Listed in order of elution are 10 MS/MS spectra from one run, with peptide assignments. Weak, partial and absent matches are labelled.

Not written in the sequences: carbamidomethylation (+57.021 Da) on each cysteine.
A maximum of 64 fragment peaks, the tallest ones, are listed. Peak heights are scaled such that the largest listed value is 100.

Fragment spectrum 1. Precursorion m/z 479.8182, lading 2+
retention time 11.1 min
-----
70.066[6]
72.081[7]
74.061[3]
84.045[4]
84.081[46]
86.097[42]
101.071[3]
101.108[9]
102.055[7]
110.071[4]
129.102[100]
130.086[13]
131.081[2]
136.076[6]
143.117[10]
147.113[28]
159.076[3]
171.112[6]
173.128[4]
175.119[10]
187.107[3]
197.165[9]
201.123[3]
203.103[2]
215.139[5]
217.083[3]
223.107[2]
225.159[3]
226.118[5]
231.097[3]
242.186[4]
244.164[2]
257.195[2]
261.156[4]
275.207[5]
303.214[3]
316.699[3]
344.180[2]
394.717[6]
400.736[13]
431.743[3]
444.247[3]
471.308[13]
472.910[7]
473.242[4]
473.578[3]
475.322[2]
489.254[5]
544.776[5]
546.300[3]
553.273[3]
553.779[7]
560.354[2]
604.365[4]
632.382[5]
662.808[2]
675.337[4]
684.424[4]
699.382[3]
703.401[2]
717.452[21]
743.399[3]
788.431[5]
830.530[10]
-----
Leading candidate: KIIETVKK
Conf.: 0.99
Other possibilities: none close
Error: -0.4 ppm
Fragment annotation: 147.113 [y1]; 275.207 [y2]; 475.322 [y4]; 604.365 [y5]; 717.452 [y6]; 830.530 [y7]; 242.186 [b2]; 684.424 [b6]; 129.102 [y1-H2O]; 130.086 [y1-NH3]; 257.195 [y2-H2O]; 225.159 [b2-NH3]; 101.108 [a1]; 471.308 [precursor-NH3++]; 344.180 [IET internal]; 72.081 [V immonium]; 74.061 [T immonium]; 84.045 [E-H2O immonium]; 84.081 [K-NH3 immonium]; 86.097 [L/I immonium]; 102.055 [E immonium]

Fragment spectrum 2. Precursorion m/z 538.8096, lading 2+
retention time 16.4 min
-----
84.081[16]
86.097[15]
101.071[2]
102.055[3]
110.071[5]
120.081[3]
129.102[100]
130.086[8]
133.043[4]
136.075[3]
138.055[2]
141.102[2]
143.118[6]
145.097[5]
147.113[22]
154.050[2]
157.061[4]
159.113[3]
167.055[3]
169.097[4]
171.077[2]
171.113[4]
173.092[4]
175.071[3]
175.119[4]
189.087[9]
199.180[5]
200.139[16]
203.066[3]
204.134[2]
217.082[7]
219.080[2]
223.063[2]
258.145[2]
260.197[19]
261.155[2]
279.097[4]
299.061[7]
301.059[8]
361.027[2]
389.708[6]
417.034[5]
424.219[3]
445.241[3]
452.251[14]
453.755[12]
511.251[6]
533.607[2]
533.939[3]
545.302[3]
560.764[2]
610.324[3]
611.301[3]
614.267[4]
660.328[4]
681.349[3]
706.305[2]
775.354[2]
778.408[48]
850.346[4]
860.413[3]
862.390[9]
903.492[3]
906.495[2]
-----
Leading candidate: VAKPAVSYGGK
Conf.: 0.99
Other possibilities: none close
Error: +1.9 ppm
Fragment annotation: 147.113 [y1]; 204.134 [y2]; 261.155 [y3]; 424.219 [y4]; 511.251 [y5]; 610.324 [y6]; 681.349 [y7]; 778.408 [y8]; 389.708 [y8++]; 453.755 [y9++]; 171.113 [b2]; 129.102 [y1-H2O]; 130.086 [y1-NH3]; 445.241 [y9-NH3++]; 143.118 [a2]; 258.145 [AVS internal]; 84.081 [K-NH3 immonium]; 136.075 [Y immonium]

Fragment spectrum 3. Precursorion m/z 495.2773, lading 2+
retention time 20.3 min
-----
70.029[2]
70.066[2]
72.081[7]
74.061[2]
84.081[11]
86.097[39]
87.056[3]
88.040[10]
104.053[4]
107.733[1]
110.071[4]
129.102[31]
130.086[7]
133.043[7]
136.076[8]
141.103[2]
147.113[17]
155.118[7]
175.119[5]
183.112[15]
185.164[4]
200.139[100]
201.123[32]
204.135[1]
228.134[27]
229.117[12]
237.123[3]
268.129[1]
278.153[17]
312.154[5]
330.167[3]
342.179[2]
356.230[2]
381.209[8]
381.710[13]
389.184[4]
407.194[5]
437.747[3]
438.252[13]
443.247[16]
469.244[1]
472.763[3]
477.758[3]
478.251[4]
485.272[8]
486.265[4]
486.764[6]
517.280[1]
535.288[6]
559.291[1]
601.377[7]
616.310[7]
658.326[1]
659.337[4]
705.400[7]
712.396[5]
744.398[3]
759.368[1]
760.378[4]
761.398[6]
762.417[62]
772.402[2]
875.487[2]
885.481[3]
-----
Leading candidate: NIGGIKEMK
Conf.: 0.50
Other possibilities: NLGGIKEMK - 0.50
Mass alone cannot separate the I and L versions.
Fragment annotation, assuming the first: 147.113 [y1]; 278.153 [y2]; 407.194 [y3]; 535.288 [y4]; 705.400 [y6]; 762.417 [y7]; 381.710 [y7++]; 438.252 [y8++]; 228.134 [b2]; 342.179 [b4]; 712.396 [b7]; 129.102 [y1-H2O]; 130.086 [y1-NH3]; 389.184 [y3-H2O]; 517.280 [y4-H2O]; 744.398 [y7-H2O]; 268.129 [b3-NH3]; 87.056 [a1]; 200.139 [a2]; 486.265 [precursor-H2O++]; 486.764 [precursor-NH3++]; 356.230 [GGIK internal]; 84.081 [K-NH3 immonium]; 86.097 [L/I immonium]; 104.053 [M immonium]

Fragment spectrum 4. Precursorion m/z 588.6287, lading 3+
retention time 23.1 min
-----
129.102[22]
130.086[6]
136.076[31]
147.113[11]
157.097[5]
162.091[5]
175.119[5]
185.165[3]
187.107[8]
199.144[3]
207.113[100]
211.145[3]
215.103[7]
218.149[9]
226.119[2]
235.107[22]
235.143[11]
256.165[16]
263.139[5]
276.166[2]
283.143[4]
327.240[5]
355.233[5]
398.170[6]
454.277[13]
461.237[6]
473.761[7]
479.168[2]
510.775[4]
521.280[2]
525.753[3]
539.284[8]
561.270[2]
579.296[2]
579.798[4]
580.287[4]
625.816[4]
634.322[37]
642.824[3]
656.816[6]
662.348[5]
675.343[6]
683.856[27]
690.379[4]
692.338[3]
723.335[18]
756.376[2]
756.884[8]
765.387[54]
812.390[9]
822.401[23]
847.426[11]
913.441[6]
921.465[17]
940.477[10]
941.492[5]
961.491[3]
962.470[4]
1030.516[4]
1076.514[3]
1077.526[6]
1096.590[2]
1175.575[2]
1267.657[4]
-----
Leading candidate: SFYVGNGVKNEDVHAK
Conf.: 0.99
Other possibilities: none close
Error: +0.2 ppm
Fragment annotation: 147.113 [y1]; 218.149 [y2]; 454.277 [y4]; 812.390 [y7]; 940.477 [y8]; 634.322 [y12++]; 683.856 [y13++]; 765.387 [y14++]; 235.107 [b2]; 398.170 [b3]; 129.102 [y1-H2O]; 130.086 [y1-NH3]; 675.343 [y13-NH3++]; 756.376 [y14-H2O++]; 207.113 [a2]; 157.097 [VG internal]; 187.107 [DV-CO internal]; 215.103 [DV internal]; 235.143 [YV-CO internal]; 263.139 [YV internal]; 136.076 [Y immonium]

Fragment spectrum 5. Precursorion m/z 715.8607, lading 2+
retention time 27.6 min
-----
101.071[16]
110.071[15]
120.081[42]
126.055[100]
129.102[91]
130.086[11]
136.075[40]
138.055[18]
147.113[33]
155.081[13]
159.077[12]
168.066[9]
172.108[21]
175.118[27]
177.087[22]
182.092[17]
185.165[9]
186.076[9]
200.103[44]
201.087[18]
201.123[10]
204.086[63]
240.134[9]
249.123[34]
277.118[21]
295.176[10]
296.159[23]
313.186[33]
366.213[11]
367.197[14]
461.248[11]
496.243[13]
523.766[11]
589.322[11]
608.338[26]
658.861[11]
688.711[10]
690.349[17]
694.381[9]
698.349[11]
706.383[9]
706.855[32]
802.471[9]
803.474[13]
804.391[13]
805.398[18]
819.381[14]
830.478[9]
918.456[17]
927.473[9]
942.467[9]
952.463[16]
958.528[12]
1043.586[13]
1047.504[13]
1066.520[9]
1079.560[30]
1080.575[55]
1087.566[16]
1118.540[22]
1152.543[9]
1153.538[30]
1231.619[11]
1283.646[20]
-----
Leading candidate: QAIAEVEKADQASA
Conf.: 0.99
Other possibilities: none close
Error: +1.4 ppm
Fragment annotation: 177.087 [y2]; 690.349 [y7]; 819.381 [y8]; 918.456 [y9]; 1047.504 [y10]; 1118.540 [y11]; 1231.619 [y12]; 200.103 [b2]; 313.186 [b3]; 159.077 [y2-H2O]; 182.092 [b2-H2O]; 295.176 [b3-H2O]; 296.159 [b3-NH3]; 366.213 [b4-H2O]; 367.197 [b4-NH3]; 496.243 [b5-NH3]; 101.071 [a1]; 172.108 [a2]; 706.855 [precursor-H2O++]

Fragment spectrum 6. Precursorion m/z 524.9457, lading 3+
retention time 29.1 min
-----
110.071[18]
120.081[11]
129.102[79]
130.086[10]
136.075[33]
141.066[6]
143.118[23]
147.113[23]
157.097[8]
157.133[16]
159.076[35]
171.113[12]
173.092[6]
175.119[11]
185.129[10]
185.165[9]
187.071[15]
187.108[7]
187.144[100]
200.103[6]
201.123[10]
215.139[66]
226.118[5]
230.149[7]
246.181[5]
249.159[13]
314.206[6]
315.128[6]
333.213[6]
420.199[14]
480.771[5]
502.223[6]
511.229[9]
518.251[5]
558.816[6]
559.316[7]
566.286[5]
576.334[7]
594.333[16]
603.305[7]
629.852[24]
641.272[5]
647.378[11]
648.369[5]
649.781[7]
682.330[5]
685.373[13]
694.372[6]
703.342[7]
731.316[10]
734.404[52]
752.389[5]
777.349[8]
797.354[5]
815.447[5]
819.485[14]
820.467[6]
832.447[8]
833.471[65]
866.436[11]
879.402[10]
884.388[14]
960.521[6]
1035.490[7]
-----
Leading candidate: DAQAAGVKDGDIVSVK
Conf.: 0.99
Other possibilities: none close
Error: -0.1 ppm
Fragment annotation: 147.113 [y1]; 246.181 [y2]; 333.213 [y3]; 832.447 [y8]; 480.771 [y9++]; 558.816 [y11++]; 594.333 [y12++]; 629.852 [y13++]; 187.071 [b2]; 315.128 [b3]; 129.102 [y1-H2O]; 130.086 [y1-NH3]; 685.373 [y14-NH3++]; 420.199 [b9-NH3++]; 159.076 [a2]; 200.103 [AAG internal]; 559.316 [y11++ 13C]
Probably co-isolated: TLVSASTLQK [z=2] - 215.139 [b2]; 314.206 [b3]; 576.334 [y5]; 734.404 [y7]; 833.471 [y8]

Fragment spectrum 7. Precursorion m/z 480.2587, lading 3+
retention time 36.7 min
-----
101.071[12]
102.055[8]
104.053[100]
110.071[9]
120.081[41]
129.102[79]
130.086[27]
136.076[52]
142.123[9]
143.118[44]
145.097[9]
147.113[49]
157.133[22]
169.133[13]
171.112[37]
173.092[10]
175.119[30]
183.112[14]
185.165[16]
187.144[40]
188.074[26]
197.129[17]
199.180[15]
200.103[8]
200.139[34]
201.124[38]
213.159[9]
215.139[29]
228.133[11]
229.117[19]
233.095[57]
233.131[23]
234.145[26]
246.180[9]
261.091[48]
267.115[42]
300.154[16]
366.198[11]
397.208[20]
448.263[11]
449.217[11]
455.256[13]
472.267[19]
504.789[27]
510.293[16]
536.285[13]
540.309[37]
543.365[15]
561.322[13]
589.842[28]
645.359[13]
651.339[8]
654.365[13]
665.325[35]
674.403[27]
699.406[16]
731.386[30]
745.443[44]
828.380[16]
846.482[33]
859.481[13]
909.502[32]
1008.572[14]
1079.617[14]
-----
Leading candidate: MEVAVGDKVIYSK
Conf.: 0.99
Other possibilities: none close
Error: +0.4 ppm
Fragment annotation: 147.113 [y1]; 234.145 [y2]; 397.208 [y3]; 510.293 [y4]; 909.502 [y8]; 455.256 [y8++]; 1008.572 [y9]; 504.789 [y9++]; 1079.617 [y10]; 540.309 [y10++]; 589.842 [y11++]; 654.365 [y12++]; 261.091 [b2]; 129.102 [y1-H2O]; 130.086 [y1-NH3]; 645.359 [y12-H2O++]; 233.095 [a2]; 228.133 [AVG internal]; 300.154 [EVA internal]; 102.055 [E immonium]; 104.053 [M immonium]; 136.076 [Y immonium]

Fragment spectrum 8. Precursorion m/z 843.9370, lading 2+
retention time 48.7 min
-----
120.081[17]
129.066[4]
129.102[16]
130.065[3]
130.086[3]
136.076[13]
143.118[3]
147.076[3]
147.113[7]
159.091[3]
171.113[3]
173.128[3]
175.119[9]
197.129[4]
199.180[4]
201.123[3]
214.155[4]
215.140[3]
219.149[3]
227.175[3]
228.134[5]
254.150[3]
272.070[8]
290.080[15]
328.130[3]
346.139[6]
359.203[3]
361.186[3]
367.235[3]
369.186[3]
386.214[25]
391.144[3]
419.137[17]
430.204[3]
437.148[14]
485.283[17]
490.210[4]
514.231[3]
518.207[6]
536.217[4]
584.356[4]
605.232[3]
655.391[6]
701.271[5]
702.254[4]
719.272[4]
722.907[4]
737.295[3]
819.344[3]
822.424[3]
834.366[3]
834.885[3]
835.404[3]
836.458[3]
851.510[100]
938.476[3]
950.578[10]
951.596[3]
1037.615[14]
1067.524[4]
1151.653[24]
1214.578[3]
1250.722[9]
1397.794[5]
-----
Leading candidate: ECFVNSVPVAVVPNR
Conf.: 0.99
Other possibilities: none close
Error: +2.1 ppm
Fragment annotation: 175.119 [y1]; 386.214 [y3]; 485.283 [y4]; 584.356 [y5]; 655.391 [y6]; 851.510 [y8]; 950.578 [y9]; 1037.615 [y10]; 1151.653 [y11]; 1250.722 [y12]; 1397.794 [y13]; 290.080 [b2]; 437.148 [b3]; 536.217 [b4]; 737.295 [b6]; 369.186 [y3-NH3]; 272.070 [b2-H2O]; 419.137 [b3-H2O]; 518.207 [b4-H2O]; 143.118 [VA-CO internal]; 171.113 [VA internal]; 197.129 [VP internal]; 361.186 [FVN internal]; 367.235 [VPVA internal]; 120.081 [F immonium]

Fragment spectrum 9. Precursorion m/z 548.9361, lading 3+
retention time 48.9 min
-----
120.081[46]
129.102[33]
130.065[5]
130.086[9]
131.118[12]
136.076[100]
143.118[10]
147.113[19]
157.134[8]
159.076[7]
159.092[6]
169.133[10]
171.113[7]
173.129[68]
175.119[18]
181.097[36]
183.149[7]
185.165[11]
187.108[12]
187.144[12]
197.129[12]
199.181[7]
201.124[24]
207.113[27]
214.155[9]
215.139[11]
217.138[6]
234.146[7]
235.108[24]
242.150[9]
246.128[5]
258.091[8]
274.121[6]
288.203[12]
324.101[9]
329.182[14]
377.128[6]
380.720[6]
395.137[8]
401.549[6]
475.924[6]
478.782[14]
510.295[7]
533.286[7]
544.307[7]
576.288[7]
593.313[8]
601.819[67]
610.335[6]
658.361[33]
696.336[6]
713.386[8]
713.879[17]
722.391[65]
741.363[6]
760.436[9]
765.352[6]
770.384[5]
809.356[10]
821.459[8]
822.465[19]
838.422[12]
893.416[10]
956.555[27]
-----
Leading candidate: YCSFMPVHIYLSK
Conf.: 0.99
Other possibilities: none close
Error: +1.5 ppm
Fragment annotation: 147.113 [y1]; 234.146 [y2]; 510.295 [y4]; 760.436 [y6]; 380.720 [y6++]; 956.555 [y8]; 478.782 [y8++]; 544.307 [y9++]; 741.363 [y12++]; 324.101 [b2]; 129.102 [y1-H2O]; 130.086 [y1-NH3]; 377.128 [CSF-H2O internal]; 395.137 [CSF internal]; 610.335 [PVHIY internal]; 120.081 [F immonium]; 136.076 [Y immonium]

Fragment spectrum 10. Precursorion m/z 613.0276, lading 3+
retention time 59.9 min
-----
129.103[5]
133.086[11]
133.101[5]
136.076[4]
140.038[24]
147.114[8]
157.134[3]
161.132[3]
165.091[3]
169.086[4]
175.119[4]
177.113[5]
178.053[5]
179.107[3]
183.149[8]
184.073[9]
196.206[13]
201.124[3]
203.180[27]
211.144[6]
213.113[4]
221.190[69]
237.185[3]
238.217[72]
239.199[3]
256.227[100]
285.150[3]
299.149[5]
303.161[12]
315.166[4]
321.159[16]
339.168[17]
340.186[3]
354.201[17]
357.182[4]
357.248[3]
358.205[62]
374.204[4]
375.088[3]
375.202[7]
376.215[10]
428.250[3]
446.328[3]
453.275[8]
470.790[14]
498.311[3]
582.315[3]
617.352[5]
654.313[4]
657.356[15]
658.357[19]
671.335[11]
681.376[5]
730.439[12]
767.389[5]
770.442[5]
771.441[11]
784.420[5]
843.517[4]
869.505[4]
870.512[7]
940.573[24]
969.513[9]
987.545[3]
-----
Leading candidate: ISNIQDILPLLEEVLK
Conf.: 0.90
Other possibilities: none close
Error: +0.1 ppm
Fragment annotation: 147.114 [y1]; 617.352 [y5]; 730.439 [y6]; 843.517 [y7]; 940.573 [y8]; 470.790 [y8++]; 201.124 [b2]; 315.166 [b3]; 428.250 [b4]; 671.335 [b6]; 784.420 [b7]; 129.103 [y1-H2O]; 654.313 [b6-NH3]; 767.389 [b7-NH3]

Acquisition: Enzymatic digestion was performed using trypsin.